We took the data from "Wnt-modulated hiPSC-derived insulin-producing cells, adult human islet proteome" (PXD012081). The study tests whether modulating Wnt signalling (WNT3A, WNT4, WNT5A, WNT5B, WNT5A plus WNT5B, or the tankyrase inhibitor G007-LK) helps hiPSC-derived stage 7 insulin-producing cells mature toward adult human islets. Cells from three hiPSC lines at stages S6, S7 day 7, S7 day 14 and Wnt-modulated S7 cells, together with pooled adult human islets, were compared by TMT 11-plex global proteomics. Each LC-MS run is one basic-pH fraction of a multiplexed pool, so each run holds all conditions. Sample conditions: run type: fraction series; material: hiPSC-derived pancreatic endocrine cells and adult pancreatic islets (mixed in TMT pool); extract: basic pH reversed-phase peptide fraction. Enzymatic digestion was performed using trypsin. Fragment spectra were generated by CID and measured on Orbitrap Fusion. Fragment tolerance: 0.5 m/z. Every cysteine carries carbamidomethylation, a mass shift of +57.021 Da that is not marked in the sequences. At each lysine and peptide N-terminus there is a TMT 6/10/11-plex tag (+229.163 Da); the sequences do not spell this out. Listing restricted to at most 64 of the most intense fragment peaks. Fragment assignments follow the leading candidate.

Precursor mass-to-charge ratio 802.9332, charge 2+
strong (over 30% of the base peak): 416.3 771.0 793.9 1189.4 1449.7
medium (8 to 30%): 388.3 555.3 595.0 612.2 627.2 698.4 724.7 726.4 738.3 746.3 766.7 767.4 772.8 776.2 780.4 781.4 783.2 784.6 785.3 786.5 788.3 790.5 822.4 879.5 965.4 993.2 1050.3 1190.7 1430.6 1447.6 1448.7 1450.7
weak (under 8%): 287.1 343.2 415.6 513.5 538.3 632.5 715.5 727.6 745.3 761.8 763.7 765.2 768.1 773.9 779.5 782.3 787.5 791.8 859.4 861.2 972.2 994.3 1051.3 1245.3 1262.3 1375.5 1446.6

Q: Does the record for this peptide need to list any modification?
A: No reportable modification.

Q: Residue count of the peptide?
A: 15 amino acid residues.

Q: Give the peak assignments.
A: [(555.3, "y5"), (612.2, "y6"), (822.4, "y8"), (879.5, "y9"), (1189.4, "y13"), (287.1, "b1"), (416.3, "b2"), (627.2, "b5"), (726.4, "b6"), (783.2, "b7"), (993.2, "b9"), (1050.3, "b10"), (1430.6, "b14"), (861.2, "y9-H2O"), (765.2, "b7-H2O"), (388.3, "a2"), (698.4, "a6"), (965.4, "a9"), (595.0, "y6-NH3 or y13++"), (793.9, "precursor-H2O++"), (994.3, "b9 isotope"), (1051.3, "b10 isotope")]

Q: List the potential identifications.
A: GEPGGVGPIGPPGER
Match probability: 99%

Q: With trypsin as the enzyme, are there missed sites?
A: None.

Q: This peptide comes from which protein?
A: Collagen alpha-1(II) chain (COL2A1, P02458), residues 495 to 509.